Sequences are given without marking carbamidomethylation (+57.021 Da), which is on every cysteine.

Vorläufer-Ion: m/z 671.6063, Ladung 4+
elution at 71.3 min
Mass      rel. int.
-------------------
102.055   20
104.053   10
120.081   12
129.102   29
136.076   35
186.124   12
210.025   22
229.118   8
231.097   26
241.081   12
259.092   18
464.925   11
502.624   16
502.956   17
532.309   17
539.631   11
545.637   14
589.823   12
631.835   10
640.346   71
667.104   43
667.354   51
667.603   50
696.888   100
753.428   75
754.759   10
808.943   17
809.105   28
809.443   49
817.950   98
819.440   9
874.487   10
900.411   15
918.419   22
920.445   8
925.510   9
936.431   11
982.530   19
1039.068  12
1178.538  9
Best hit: EEYGKIDTIEIITDRQSGKKRGF
Reliability: 0.99
Next best: none close
Error: -0.6 ppm
Explained intensity: 88%
Bond coverage: 11 of 22
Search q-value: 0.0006
Taxon: Homo sapiens
Precursor neutral mass: 2682.396 Da
Ion assignments: 102.055 is a(1), 120.081 is immonium F, 136.076 is immonium Y, 186.124 is int GK, 229.118 is int ID, 231.097 is a(2), 241.081 is b(2)-H2O, 259.092 is b(2), 464.925 is y(12) 3+, 502.624 is y(13) 3+, 502.956 is y(13) 3+ isotope, 532.309 is y(9) 2+, 545.637 is y(14) 3+, 589.823 is y(10) 2+, 631.835 is y(11)-NH3 2+, 640.346 is y(11) 2+, 667.104 is precursor-H2O 4+, 667.354 is precursor-NH3 4+, 667.603 is precursor-NH3 4+ isotope, 696.888 is y(12) 2+, 753.428 is y(13) 2+, 754.759 is y(20) 3+, 808.943 is y(14)-H2O 2+, 809.105 is y(21) 3+, 809.443 is y(14)-NH3 2+, 817.950 is y(14) 2+, 874.487 is y(15) 2+, 918.419 is b(8)-H2O, 936.431 is b(8), 982.530 is y(17) 2+, 1039.068 is y(18) 2+

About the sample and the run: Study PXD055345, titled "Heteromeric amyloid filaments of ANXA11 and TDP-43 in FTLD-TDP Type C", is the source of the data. Species of origin: Homo sapiens. Recorded for this sample: material: prefrontal cortex, sarkosyl-insoluble filament extract; clinical group: FTLD-TDP type C; extract: sarkosyl-insoluble, chymotrypsin digest; fraction: 1. Proteins were proteolysed with chymotrypsin. Note that the data were acquired on Q Exactive Plus with HCD fragmentation.